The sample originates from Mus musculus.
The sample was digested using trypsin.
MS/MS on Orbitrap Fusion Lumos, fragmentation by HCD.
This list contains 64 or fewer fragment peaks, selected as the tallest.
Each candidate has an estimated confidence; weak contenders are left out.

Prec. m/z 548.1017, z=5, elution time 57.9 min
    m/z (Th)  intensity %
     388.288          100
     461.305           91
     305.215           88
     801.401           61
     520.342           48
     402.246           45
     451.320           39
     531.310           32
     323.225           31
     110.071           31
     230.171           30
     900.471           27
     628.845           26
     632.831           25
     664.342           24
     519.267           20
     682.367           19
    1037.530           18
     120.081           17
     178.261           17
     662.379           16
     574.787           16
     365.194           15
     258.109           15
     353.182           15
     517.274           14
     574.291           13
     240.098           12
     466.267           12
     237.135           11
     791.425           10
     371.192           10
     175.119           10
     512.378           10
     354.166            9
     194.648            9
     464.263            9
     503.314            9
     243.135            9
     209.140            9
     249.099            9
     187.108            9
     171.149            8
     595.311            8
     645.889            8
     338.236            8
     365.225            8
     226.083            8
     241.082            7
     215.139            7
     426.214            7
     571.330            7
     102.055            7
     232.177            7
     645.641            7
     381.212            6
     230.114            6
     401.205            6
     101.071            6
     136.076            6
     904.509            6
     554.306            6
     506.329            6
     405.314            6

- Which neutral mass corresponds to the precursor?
  2735.472 Da; that is (m/z − 1.00728) times 5.

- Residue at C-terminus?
  The residue is arginine (R).

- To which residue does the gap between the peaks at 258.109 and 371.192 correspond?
  They sit 113.083 apart, and that matches leucine or isoleucine (L/I) (residue mass 113.084).

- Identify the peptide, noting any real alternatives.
  QEILENK[+304.2071]DVVVQHVHFDGLGR
Confidence in the match: firm, 99%

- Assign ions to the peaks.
  101.071 [a1] | 102.055 [E immonium] | 110.071 [H immonium] | 120.081 [F immonium] | 175.119 [y1] | 209.140 [internal HV-CO] | 215.139 [internal EI-CO] | 230.114 [a2] | 237.135 [internal HV] | 240.098 [b2-H2O] | 241.082 [b2-NH3] | 243.135 [internal EI] | 258.109 [b2] | 305.215 [intact tag] | 353.182 [b3-H2O] | 354.166 [b3-NH3] | 365.194 [internal VQH] | 371.192 [b3] | 401.205 [y7^2+] | 402.246 [y4] | 464.263 [internal VVQH] | 466.267 [b4-H2O] | 517.274 [y5] | 519.267 [y9^2+] | 571.330 [b7-H2O^2+] | 574.291 [y10-H2O^2+] | 574.787 [y10-NH3^2+] | 595.311 [b5-H2O] | 628.845 [b8-H2O^2+] | 632.831 [y11^2+] | 662.379 [internal NK[+304.2071]D] | 664.342 [y6] | 682.367 [y12^2+] | 791.425 [internal ENK[+304.2071]D] | 801.401 [y7] | 900.471 [y8] | 1037.530 [y9]

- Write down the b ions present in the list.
  b2 and b3.

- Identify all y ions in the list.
  y1, y4, y5, y6, y7, y8, y9, y11 and y12.

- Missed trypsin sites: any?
  1, after K7.